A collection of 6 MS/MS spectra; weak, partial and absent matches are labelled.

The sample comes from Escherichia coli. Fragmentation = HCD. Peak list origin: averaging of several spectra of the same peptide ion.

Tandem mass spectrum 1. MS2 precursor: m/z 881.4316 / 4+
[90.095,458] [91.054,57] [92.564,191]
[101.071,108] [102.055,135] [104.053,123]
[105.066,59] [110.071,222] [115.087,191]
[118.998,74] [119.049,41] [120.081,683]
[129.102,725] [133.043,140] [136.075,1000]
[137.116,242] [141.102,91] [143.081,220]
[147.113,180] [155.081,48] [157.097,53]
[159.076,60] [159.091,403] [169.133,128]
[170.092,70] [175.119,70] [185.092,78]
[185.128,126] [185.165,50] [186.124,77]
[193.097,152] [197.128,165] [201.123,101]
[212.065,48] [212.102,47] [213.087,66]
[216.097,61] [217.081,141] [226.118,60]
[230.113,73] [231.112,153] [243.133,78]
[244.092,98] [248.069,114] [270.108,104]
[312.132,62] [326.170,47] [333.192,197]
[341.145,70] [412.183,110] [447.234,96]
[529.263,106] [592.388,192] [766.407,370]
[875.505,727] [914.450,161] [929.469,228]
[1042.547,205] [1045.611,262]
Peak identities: 147.113 y1, 333.192 y2, 447.234 y3, 143.081 b2, 230.113 b3, 529.263 b6, 914.450 b10, 129.102 y1-H2O, 212.102 b3-H2O, 341.145 b4-H2O, 412.183 b5-H2O, 115.087 a2, 101.071 imm. Q, 102.055 imm. E, 104.053 imm. M, 110.071 imm. H, 120.081 imm. F, 133.043 imm. C(cam), 159.091 imm. W
Putative peptide: AASEAVKDAALSC[+57.0215]DQFFVNHRWLGGMLTNWK - 60%

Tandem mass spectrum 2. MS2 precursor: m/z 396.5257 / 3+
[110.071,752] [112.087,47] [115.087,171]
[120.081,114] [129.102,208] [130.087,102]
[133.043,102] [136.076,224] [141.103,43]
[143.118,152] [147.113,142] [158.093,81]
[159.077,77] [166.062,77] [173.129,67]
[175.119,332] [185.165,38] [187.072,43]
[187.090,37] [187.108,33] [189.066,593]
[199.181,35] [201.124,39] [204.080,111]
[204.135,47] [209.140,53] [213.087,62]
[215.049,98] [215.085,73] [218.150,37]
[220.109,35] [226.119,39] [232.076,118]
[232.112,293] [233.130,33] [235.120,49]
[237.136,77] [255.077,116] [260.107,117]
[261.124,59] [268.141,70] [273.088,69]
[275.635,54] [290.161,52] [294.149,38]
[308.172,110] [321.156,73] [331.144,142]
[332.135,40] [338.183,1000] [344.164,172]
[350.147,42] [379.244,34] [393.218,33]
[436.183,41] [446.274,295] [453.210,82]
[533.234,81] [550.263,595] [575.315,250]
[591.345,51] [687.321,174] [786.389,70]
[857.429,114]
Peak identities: 175.119 y1, 338.183 y2, 453.210 y3, 550.263 y4, 275.635 y4++, 687.321 y5, 344.164 y5++, 786.389 y6, 857.429 y7, 232.076 b2, 331.144 b3, 158.093 y1-NH3, 321.156 y2-NH3, 436.183 y3-NH3, 533.234 y4-NH3, 204.080 a2, 209.140 internal VH-CO, 213.087 internal PD, 232.112 internal C[+57.0215]V-CO, 235.120 internal HP, 237.136 internal VH, 260.107 internal C[+57.0215]V, 308.172 internal AVH, 350.147 internal HPD, 110.071 imm. H, 112.087 imm. R-NH3, 133.043 imm. C(cam), 136.076 imm. Y
Putative peptide: AC[+57.0215]VAVHPDYR - 99%
PTMs: carbamidomethylation on C2; Monoisotopic mass: 1186.5553 Da; Share of listed intensity explained: 60%; Species: Escherichia coli

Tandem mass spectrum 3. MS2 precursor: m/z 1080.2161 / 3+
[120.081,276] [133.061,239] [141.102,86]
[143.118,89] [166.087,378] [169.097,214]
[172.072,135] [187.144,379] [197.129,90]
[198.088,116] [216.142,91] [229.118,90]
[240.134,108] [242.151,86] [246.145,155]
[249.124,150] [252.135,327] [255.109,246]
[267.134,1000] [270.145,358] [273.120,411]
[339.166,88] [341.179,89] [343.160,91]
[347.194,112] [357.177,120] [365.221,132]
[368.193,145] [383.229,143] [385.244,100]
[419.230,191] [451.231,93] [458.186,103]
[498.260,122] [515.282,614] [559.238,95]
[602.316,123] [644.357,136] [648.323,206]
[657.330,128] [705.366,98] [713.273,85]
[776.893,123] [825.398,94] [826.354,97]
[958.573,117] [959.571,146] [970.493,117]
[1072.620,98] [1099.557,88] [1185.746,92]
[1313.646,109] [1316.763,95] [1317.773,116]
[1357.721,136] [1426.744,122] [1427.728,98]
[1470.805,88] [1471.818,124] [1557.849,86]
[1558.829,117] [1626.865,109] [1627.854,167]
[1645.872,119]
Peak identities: 166.087 y1, 267.134 y2, 970.493 b10, 1313.646 b15, 657.330 b15++, 1426.744 b16, 249.124 y2-H2O, 419.230 y4-H2O, 198.088 b3-H2O, 648.323 b15-H2O++, 705.366 b16-NH3++, 776.893 b18-H2O++, 385.244 internal LGLT, 120.081 imm. F, 1427.728 b16 isotope
Putative peptide: AGSATVRPTEGAGGTLGSLGGFSVTNNTQLGLTF - 60%

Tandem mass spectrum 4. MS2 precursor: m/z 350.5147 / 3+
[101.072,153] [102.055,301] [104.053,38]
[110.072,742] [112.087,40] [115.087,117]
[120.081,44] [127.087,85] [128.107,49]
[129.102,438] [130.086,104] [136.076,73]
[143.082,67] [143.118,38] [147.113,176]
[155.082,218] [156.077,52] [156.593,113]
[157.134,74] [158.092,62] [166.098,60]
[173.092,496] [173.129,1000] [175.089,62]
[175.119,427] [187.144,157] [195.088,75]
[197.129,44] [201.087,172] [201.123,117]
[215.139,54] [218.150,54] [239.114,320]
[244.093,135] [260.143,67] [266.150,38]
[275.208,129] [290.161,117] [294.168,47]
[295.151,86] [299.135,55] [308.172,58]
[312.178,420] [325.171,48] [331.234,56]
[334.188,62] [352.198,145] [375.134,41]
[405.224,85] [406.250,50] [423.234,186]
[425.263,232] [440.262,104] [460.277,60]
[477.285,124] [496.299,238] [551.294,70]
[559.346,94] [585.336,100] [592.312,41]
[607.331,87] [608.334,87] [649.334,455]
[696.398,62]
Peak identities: 147.113 y1, 275.208 y2, 406.250 y3, 477.285 y4, 592.312 y5, 649.334 y6, 325.171 y6++, 201.087 b2, 129.102 y1-H2O, 130.086 y1-NH3, 173.092 a2, 102.055 imm. E, 104.053 imm. M
Putative peptide: AESIGDAMKK - 99%
PTMs: none; Monoisotopic mass: 1048.5223 Da; Share of listed intensity explained: 27%; Species: Escherichia coli

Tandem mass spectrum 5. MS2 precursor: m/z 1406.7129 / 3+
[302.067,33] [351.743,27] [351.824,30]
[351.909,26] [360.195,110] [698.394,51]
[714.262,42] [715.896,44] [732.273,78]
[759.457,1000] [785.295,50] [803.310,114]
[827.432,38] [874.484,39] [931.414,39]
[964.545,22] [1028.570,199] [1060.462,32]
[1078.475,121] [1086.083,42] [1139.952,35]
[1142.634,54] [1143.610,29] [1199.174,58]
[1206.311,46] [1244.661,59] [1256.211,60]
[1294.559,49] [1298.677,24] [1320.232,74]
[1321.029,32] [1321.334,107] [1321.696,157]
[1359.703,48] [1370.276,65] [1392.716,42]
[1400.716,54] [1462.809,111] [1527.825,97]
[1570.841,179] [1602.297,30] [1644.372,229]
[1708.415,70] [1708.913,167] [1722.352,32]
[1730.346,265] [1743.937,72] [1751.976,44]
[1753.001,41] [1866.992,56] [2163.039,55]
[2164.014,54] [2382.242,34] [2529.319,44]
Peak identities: 759.457 y6, 874.484 y7, 715.896 y12++, 1743.937 y15, 964.545 y17++, 1028.570 y18++, 1086.083 y19++, 1142.634 y20++, 1199.174 y21++, 1320.232 y23++, 1462.809 y25++, 1570.841 y27++, 1644.372 y28++, 1708.415 y29++, 1321.029 y34+++, 732.273 b7, 803.310 b8, 931.414 b9, 1078.475 b10, 1294.559 b12, 2163.039 b19, 1730.346 b31++, 714.262 b7-H2O, 785.295 b8-H2O, 1060.462 b10-H2O, 1400.716 precursor-H2O+++, 1708.913 y29++ isotope, 2164.014 b19 isotope
Putative peptide: AADTEDEAKFSEWVELLLDQALLAERGTLEDPNLFIR - 90%
PTMs: none; Monoisotopic mass: 4217.1168 Da; Share of listed intensity explained: 71%; Species: Escherichia coli

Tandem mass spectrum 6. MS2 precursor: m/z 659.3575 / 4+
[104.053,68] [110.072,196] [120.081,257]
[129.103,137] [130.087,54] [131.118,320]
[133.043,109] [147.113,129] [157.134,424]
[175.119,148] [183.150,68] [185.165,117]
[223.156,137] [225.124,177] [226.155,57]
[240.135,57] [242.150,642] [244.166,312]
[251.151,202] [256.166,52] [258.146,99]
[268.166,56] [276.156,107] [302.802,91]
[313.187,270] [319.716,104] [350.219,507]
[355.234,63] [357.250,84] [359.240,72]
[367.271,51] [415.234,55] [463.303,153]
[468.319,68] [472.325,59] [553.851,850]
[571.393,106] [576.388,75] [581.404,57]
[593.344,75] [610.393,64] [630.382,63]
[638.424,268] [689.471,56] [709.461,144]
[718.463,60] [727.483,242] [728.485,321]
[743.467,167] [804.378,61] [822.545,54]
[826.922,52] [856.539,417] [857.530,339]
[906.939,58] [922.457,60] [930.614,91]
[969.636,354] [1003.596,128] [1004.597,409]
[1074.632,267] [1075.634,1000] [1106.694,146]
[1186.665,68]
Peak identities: 147.113 y1, 244.166 y2, 357.250 y3, 638.424 y6, 319.716 y6++, 709.461 y7, 355.234 y7++, 822.545 y8, 256.166 b3, 922.457 b9, 826.922 b16++, 906.939 b17++, 129.103 y1-H2O, 130.087 y1-NH3, 226.155 y2-H2O, 157.134 a2, 240.135 internal APA, 268.166 internal PLG, 313.187 internal LAQ, 415.234 internal PLGF, 104.053 imm. M, 110.072 imm. H, 120.081 imm. F, 133.043 imm. C(cam)
Putative peptide: ALAQAMHQAGKPLGFMC[+57.0215]IAPAILPK - 90%
PTMs: carbamidomethylation on C17; Monoisotopic mass: 2633.4008 Da; Share of listed intensity explained: 27%